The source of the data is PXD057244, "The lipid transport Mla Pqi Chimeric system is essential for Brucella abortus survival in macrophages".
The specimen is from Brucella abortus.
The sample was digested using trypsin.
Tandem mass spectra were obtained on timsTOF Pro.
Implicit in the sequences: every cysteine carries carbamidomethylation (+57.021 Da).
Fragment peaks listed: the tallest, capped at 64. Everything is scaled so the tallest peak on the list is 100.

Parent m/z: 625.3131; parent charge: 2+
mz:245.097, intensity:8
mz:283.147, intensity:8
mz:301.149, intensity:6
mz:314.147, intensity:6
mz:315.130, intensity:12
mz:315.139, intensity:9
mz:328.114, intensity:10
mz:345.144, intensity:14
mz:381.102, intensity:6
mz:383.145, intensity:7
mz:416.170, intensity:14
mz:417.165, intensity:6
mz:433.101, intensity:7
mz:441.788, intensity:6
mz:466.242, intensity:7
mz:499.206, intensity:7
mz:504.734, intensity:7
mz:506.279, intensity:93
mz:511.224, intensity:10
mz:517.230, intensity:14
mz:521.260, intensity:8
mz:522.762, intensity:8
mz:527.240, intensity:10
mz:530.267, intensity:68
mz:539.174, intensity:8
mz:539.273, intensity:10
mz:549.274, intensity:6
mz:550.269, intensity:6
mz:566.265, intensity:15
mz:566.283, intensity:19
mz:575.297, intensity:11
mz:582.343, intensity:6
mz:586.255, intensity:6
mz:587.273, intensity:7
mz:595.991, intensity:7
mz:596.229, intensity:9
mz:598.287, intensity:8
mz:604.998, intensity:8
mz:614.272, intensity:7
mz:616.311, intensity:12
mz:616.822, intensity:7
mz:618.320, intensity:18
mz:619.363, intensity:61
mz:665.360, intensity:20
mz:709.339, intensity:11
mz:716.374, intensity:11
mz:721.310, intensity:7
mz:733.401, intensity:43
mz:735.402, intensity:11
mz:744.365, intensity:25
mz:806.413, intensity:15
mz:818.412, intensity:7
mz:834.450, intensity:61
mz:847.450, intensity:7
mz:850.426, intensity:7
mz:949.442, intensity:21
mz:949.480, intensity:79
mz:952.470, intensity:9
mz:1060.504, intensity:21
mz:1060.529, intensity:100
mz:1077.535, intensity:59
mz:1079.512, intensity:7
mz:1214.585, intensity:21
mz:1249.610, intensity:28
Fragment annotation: 301.149 b3; 315.130 internal AQD; 345.144 internal QDT; 416.170 b4; 466.242 y8-H2O^2+; 499.206 b5-H2O; 506.279 y4; 517.230 b5; 530.267 y9-H2O^2+; 539.273 y9^2+; 566.283 y10-NH3^2+; 616.311 parent-H2O^2+; 619.363 y5; 716.374 y6-NH3; 733.401 y6; 744.365 b7; 834.450 y7; 949.480 y8; 1060.504 y9-NH3; 1077.535 y9
Rank 1: TAQDTNLSLMR (99%)
Elemental formula: C50H88N16O19S
Calculated monoisotopic mass: 1248.6132 Da
Error: -1.3 ppm
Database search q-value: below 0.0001
Order not fixed by the main ion series: T1-A2, S8-R11